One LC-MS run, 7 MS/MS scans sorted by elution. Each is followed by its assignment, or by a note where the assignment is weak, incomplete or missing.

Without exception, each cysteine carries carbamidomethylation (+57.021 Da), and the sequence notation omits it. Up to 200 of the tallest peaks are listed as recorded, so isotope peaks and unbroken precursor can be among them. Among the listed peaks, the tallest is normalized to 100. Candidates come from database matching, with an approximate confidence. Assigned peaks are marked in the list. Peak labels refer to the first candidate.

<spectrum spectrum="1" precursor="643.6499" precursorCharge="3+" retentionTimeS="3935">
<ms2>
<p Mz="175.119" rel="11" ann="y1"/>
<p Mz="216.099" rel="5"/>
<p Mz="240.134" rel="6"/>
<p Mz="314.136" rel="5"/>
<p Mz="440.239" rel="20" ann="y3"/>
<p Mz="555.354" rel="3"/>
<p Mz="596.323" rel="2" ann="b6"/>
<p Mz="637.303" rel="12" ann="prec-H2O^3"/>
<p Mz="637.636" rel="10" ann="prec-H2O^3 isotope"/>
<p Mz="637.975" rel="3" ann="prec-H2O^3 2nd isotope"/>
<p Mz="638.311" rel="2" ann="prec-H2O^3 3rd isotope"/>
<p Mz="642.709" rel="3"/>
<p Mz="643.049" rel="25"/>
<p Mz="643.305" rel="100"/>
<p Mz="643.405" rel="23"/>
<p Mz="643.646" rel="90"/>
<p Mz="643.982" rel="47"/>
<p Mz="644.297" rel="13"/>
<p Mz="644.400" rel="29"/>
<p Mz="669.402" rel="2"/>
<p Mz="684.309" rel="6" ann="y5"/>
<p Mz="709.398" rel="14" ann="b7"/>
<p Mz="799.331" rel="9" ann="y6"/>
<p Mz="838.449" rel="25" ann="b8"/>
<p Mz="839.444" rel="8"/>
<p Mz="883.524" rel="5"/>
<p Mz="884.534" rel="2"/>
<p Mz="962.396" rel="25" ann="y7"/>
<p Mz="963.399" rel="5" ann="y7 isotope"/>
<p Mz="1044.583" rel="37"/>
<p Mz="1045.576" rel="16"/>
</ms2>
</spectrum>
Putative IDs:
  RVGPEGLEKYDEDHQR picked at isotope +1 (0.98)
Explained intensity: 26%; Neutral mass: 1927.928 Da (M+1 peak); Order not shown by the fragments: R1-G6, E12-D13, H14-Q15

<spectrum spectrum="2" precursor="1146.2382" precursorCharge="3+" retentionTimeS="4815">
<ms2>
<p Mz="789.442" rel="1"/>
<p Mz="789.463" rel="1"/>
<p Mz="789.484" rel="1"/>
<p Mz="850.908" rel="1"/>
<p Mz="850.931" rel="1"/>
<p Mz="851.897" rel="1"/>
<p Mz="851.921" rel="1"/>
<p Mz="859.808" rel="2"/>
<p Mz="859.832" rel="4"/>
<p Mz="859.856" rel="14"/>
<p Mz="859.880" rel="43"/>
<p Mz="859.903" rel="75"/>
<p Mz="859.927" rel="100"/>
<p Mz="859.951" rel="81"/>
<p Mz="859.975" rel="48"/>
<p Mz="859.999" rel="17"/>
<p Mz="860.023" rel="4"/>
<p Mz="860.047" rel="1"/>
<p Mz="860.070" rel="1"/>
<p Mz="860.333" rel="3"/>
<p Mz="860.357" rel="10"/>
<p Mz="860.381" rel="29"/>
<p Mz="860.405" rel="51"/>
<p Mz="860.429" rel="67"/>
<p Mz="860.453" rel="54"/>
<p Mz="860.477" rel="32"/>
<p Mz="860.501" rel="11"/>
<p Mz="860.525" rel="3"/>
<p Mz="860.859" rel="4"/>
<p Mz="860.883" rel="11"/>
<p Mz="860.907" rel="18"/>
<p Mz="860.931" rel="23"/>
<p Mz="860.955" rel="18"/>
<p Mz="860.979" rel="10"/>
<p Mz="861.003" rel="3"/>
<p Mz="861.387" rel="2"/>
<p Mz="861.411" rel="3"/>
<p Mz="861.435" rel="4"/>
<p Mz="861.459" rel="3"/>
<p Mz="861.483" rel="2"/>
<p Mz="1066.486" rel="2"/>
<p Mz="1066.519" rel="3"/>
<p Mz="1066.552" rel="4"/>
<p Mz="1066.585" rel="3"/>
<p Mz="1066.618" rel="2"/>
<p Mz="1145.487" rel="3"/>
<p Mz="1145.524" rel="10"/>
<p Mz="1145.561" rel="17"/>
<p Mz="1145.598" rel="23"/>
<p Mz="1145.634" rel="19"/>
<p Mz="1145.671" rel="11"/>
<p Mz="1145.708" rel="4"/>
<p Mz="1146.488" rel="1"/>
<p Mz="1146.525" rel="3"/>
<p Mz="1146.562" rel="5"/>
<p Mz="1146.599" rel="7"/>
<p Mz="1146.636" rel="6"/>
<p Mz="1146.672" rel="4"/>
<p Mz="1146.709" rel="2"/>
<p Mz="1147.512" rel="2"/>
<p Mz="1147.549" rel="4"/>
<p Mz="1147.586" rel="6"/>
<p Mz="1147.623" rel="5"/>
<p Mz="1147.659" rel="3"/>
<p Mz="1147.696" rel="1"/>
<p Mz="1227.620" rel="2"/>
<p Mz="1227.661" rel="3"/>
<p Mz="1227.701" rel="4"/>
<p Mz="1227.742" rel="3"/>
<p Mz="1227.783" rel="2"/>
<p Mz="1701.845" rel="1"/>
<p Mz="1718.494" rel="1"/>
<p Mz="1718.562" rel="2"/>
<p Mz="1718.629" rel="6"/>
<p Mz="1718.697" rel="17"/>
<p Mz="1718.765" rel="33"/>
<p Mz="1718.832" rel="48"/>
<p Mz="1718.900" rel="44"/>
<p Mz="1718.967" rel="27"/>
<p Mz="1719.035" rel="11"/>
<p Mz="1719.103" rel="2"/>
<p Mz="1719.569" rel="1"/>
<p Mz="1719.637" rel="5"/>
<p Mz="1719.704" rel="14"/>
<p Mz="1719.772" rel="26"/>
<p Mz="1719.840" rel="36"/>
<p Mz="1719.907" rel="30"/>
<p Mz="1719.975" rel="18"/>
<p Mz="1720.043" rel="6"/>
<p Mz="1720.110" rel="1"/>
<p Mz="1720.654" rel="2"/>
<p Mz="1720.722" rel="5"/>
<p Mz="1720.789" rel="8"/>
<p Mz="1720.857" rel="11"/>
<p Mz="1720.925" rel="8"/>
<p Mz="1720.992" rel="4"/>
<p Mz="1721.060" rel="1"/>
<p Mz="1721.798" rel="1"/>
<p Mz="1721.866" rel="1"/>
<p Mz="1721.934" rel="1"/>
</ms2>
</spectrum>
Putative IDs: none found
Neutral mass: 3435.693 Da

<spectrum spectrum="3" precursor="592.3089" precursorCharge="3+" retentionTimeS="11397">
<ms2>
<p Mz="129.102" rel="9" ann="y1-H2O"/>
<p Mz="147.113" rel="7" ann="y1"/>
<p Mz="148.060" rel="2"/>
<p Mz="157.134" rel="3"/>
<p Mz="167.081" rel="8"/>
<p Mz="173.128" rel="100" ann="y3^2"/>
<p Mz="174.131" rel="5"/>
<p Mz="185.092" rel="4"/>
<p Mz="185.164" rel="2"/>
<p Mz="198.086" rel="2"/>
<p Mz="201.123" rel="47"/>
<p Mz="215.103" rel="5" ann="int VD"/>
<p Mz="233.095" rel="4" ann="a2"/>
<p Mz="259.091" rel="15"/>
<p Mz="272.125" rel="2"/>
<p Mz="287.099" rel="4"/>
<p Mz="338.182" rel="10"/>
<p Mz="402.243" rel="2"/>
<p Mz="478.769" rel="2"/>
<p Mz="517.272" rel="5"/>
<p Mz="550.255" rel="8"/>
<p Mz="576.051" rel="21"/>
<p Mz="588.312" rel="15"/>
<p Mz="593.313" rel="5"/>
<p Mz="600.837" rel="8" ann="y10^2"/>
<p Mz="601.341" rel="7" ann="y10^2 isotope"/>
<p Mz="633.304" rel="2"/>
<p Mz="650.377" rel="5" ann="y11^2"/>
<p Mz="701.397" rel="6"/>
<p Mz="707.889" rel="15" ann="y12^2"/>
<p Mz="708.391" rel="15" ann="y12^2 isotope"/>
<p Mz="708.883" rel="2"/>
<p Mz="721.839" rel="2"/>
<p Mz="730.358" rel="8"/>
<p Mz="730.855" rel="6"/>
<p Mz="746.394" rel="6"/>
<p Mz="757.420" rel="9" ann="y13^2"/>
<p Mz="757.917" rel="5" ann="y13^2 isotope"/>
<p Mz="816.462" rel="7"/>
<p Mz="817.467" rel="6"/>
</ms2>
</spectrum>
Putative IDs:
  EMVDVVGWRLDEVVK picked at isotope +1 (0.99)
Explained intensity: 47%; Neutral mass: 1773.905 Da (M+1 peak); Order not shown by the fragments: E1-M2, V6-E12

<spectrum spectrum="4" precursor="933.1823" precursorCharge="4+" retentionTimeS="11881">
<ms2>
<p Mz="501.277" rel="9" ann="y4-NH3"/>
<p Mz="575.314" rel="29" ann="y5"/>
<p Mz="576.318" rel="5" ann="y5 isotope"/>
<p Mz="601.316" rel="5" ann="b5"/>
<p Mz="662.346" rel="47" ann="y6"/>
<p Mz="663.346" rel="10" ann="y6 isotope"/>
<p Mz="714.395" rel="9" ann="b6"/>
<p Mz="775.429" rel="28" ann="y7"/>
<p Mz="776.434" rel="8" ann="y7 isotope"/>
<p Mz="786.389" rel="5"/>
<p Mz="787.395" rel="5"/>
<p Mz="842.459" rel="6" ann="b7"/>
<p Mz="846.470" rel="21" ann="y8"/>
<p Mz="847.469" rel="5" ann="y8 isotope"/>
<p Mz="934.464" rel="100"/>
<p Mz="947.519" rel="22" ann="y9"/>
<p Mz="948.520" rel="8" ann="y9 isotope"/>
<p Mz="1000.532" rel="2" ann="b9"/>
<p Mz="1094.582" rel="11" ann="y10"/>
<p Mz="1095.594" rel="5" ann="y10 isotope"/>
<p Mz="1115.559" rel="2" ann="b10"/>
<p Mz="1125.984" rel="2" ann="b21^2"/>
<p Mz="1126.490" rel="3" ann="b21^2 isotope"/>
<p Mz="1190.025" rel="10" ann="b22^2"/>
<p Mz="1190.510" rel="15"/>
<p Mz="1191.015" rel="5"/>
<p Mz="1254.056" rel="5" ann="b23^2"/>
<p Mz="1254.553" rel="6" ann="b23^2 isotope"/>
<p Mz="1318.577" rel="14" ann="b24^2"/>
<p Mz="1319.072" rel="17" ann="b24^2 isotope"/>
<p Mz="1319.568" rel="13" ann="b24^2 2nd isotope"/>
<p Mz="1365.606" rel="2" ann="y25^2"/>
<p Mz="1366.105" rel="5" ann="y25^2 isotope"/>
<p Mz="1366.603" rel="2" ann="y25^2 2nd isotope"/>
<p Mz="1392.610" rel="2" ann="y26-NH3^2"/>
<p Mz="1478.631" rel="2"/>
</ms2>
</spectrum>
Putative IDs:
  MRELALQSAN[Deamidated]GSNSDDDRASMQQEFTALSGELTR (0.80)
Neutral mass: 3728.700 Da

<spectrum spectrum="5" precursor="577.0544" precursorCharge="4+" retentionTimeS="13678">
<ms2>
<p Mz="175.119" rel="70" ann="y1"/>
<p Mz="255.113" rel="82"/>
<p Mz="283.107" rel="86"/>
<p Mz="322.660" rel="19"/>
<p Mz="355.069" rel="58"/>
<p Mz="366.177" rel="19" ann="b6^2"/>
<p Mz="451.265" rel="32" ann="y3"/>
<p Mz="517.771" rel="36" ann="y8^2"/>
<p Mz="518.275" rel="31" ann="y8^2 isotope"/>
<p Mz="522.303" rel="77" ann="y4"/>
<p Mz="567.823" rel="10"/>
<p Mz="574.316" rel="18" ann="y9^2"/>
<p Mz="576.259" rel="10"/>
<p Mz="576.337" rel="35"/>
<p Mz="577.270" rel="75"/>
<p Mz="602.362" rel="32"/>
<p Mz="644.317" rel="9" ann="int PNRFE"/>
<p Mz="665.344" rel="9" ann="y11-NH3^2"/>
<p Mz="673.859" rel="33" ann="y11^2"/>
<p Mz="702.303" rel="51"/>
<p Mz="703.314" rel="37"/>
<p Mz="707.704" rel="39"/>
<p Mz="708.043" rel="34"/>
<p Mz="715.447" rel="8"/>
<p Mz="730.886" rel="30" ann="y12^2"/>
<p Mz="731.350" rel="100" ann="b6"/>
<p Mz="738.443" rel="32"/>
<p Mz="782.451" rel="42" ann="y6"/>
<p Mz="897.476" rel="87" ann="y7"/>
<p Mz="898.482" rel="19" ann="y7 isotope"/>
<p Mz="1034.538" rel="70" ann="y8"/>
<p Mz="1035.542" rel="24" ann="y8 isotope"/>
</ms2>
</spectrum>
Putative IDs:
  SPNRFELNAQIHDFLAYLR picked at isotope +1 (0.99)
Explained intensity: 54%; Neutral mass: 2304.188 Da (M+1 peak); Order not shown by the fragments: S1-E6, A9-Q10, F14-L15, Y17-L18

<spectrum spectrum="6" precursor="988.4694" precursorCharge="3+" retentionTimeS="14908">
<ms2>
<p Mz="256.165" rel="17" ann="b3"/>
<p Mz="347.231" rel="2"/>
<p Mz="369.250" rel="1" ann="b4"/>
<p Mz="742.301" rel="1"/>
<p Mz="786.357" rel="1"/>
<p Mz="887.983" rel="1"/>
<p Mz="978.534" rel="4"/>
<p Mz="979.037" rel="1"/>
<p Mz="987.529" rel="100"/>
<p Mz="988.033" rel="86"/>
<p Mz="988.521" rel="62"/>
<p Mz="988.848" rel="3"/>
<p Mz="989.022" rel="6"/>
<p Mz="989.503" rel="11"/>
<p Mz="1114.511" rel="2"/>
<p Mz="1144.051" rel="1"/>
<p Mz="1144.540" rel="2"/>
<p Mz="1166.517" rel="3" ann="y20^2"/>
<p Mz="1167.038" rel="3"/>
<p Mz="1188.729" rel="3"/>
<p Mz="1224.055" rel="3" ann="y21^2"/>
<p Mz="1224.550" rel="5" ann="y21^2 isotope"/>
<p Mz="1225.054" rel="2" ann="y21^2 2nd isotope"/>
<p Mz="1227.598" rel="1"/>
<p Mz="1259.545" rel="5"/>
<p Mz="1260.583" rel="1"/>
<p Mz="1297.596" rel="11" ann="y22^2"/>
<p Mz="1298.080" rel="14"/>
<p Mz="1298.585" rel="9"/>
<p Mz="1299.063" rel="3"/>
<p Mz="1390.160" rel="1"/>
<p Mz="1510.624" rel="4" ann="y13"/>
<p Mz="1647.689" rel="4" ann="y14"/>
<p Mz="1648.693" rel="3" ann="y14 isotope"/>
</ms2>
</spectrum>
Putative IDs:
  ALAIFDLDETLIHGDCASLWSEQMAR picked at isotope +1 (0.20)
  ALAIFDLDETLIHGDCASLWSEQ[Deamidated]MAR (0.05)
The 1 Da shift has two readings: isotope or deamidation.
Neutral mass: 2962.386 Da (M+1 peak)

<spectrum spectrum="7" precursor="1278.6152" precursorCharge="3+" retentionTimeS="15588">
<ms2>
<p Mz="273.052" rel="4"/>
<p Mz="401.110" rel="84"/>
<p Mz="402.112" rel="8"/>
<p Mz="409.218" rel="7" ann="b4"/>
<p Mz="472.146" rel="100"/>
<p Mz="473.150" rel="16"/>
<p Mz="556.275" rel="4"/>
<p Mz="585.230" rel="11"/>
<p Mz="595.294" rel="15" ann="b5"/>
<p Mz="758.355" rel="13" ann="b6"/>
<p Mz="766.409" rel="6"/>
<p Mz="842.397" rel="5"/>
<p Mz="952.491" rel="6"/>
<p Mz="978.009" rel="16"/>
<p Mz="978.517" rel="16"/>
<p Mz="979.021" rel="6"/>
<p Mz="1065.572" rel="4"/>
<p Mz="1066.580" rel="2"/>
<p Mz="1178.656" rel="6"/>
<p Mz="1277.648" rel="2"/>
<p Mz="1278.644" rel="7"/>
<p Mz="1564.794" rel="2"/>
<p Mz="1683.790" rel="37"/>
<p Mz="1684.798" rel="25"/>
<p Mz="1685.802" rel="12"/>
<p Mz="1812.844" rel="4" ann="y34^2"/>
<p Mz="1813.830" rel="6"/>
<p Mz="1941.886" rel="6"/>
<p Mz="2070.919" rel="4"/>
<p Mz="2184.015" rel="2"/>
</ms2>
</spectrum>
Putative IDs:
  HASLWYQQDVELGPVHSLGGGAMVDRYGTGFSANGR picked at isotope +1 (0.55)
Neutral mass: 3832.824 Da (M+1 peak)

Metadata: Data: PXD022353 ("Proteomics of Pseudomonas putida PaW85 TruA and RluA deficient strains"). Sampled organism(s): Pseudomonas putida KT2440. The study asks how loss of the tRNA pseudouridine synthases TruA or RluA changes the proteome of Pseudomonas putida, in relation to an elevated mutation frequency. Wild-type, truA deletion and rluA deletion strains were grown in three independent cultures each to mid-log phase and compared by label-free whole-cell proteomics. The sample: strain: PaW85 (KT2440 isogenic); material: whole cells; genotype: wild type; medium: M9 glucose + casamino acids; time: mid-log phase. Proteins were proteolysed with trypsin. MS instrument: LTQ Orbitrap XL.